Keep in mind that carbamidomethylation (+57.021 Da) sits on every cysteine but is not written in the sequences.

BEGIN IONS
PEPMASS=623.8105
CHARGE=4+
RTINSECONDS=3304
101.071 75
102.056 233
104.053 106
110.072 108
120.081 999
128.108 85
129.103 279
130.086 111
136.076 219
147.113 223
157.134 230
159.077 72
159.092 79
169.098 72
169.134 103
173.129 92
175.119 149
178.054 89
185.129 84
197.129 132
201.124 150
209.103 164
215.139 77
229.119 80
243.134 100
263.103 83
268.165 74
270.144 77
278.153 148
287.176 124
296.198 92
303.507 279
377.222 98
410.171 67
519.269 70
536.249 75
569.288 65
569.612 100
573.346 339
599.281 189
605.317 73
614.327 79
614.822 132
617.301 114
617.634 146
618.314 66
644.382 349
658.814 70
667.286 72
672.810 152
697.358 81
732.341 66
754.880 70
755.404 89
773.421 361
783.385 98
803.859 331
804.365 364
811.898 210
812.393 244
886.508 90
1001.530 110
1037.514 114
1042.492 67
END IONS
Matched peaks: 147.113 y1 +K; 278.153 y2 +M; 377.222 y3 +V; 573.346 y5 +PV; 287.176 y5^2+; 644.382 y6 +A; 773.421 y7 +E; 886.508 y8 +L; 1001.530 y9 +D; 209.103 b2 +AH; 667.286 b6; 599.281 b11^2+; 672.810 b12^2+ +F; 803.859 b14^2+ +FD; 536.249 b14^3+; 129.103 y1-18; 130.086 y1-17; 755.404 y7-18; 783.385 y14-17^2+; 169.098 int AP; 169.134 int PV-28; 197.129 int PV; 201.124 int DL-28; 215.139 int LE-28; 229.119 int DL; 243.134 int LE; 263.103 int FD; 268.165 int APV; 296.198 int PVV; 410.171 int FFD; 102.056 imm(E); 104.053 imm(M); 110.072 imm(H); 120.081 imm(F); 136.076 imm(Y); 804.365 b14^2+ iso1
Call: AHSHAYKDVGMFFDLEAPVVMK
Estimated confidence: firm
Close rivals: none close
Mods: none; Molecular formula: C114H170N28O31S2; Theoretical neutral mass: 2491.2028 Da; Bonds covered: 12 of 21; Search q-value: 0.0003; From protein: Gfo/Idh/MocA family oxidoreductase (KB449_19400, A0ABT6TK90); Protein positions: 10-31; Precursor neutral mass: 2491.213 Da; Residues the ladder does not order: A1-H2, S3-Y6, K7-M11, P18-V19

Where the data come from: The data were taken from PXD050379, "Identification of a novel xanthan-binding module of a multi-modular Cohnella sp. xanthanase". Organism of origin: Cohnella sp. Proteins were cut into peptides with trypsin. For these measurements the instrument was Q Exactive HF and fragmentation was done by HCD.